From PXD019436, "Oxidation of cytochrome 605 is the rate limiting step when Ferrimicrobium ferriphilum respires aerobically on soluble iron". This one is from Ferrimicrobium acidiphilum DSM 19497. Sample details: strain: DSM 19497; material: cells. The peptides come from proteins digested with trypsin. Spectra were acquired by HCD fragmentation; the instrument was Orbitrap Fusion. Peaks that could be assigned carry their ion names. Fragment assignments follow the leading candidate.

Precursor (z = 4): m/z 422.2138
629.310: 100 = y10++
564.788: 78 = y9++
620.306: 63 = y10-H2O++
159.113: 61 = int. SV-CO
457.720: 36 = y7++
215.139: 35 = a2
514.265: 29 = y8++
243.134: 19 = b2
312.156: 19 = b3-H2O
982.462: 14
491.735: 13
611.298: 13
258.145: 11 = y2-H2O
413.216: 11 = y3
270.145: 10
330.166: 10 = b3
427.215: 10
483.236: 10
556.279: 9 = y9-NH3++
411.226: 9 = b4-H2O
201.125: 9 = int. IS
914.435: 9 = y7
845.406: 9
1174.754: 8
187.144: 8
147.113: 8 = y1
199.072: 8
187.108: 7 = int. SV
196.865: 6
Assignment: LESVETISREEHEK
Conf.: 0.99
Monoisotopic mass: 1684.8268 Da
Precursor error: -0.4 ppm
Bonds covered: 8 of 13
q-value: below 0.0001
Protein: EcoKI restriction-modification system protein HsdS (FEAC_14230, A0A0D8FWZ5)
Protein positions: 53-66
Protein's organism: Ferrimicrobium acidiphilum
Order not fixed by the main ion series: L1-E2, S8-E11, H12-E13